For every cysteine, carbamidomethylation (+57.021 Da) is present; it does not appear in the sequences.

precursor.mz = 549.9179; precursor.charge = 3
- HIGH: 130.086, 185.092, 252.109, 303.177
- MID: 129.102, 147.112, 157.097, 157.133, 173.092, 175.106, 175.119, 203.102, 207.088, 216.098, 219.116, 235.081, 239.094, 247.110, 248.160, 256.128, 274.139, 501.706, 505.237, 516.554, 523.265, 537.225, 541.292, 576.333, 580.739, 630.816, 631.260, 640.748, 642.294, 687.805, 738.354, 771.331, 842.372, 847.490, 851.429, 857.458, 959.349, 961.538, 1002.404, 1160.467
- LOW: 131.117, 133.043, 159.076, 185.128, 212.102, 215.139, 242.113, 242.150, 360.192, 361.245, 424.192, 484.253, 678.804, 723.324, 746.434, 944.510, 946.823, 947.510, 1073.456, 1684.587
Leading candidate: TTALTSACAEHSDQR, 0.99
Mods: only the fixed ones; Calculated monoisotopic mass: 1646.7318 Da; Explained intensity: 49%; Cleavages seen: 12 of 14; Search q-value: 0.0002; Taxon: Homo sapiens; Measured neutral mass: 1646.732 Da
Fragment matches: 303.18 is y2 | 185.09 is b2-H2O | 256.13 is b3-H2O | 175.11 is a2 | 631.26 is y11^2 | 842.37 is y7 | 642.29 is y5 | 203.10 is b2 | 505.24 is y4 | 1002.40 is y8 | 157.13 is internal AL-CO | 175.12 is y1 | 771.33 is y6 | 687.81 is y12^2 | 580.74 is y10^2 | 501.71 is y8^2 | 1160.47 is y10 | 537.23 is y9^2 | 274.14 is b3 | 173.09 is internal TA | 678.80 is y12-H2O^2 | 185.13 is internal AL | 159.08 is internal SA | 133.04 is C(cam) immonium | 723.32 is y13^2 | 215.14 is internal LT
Apparently also in the isolation window: HNTAVSQLTK, charge 2, m/z 549.80; its peaks: 147.11 is y1 | 248.16 is y2 | 252.11 is b2 | 361.25 is y3 | 424.19 is b4 | 523.27 is b5 | 576.33 is y5 | 738.35 is b7 | 746.43 is y7 | 847.49 is y8 | 851.43 is b8

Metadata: This sample is of Homo sapiens origin. Peptides were produced with trypsin as the protease. The measurements used Q Exactive as the mass spectrometer and HCD for fragmentation.